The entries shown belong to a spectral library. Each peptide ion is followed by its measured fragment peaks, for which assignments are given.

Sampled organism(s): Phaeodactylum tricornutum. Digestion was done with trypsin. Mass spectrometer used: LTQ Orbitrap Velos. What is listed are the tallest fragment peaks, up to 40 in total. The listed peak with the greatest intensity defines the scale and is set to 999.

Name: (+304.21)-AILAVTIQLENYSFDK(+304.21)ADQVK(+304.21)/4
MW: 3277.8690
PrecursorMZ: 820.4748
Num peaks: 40
219.195 309
221.194 176
242.149 277 internal-IQ
305.210 173 tag ion
337.229 283
386.763 237
428.283 796
437.288 502
451.315 524 y(1)
484.823 789
489.331 206 b(2)
492.772 189
493.829 213
550.385 160 y(2)
602.413 345 b(3)
614.402 167
614.903 173
673.453 659 b(4)
706.419 169 y(7)++
772.519 613 b(5)
779.954 272 y(8)++
793.472 207 y(4)
817.476 281
823.469 796 y(9)++
855.561 484 b(6)-H2O
864.498 170 y(5)
873.567 563 b(6)
904.999 278 y(10)++
962.021 735 y(11)++
968.645 212 b(7)-H2O
1018.035 193 y(12)-NH3++
1026.038 164
1026.544 999 y(12)++
1032.045 172
1074.569 176 y(13)-NH3++
1083.086 807 y(13)++
1090.620 244
1114.709 373 b(8)
1138.605 416 y(14)-NH3++
1147.116 553 y(14)++
Reliability: firm

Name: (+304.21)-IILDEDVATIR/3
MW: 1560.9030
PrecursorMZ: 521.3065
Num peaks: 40
143.101 49
145.109 36
153.110 49
175.119 195 y(1)
199.181 66 internal-IL-CO
201.184 36
217.081 68 internal-DE-CO
219.194 47
227.176 41 internal-IL
229.118 86 internal-LD
245.076 109 internal-DE
271.177 42 y(2)-NH3
288.203 44 y(2)
305.210 171 tag ion
360.104 71 internal-DED
389.250 162 y(3)
390.297 96 a(1)
417.292 41
418.294 999 b(1)
442.276 50 y(4)-H2O
460.288 490 y(4)
503.383 48 a(2)
531.377 563 b(2)
559.355 297 y(5)
618.411 38
623.351 142
644.463 114 b(3)
674.382 303 y(6)
736.434 247
759.487 149 b(4)
785.410 55 y(7)-H2O
803.424 192 y(7)
892.527 61
894.528 37
896.533 51
898.533 41
900.444 47 y(8)-H2O
918.452 418 y(8)
1003.558 159 b(6)
1031.539 150 y(9)
Reliability: firm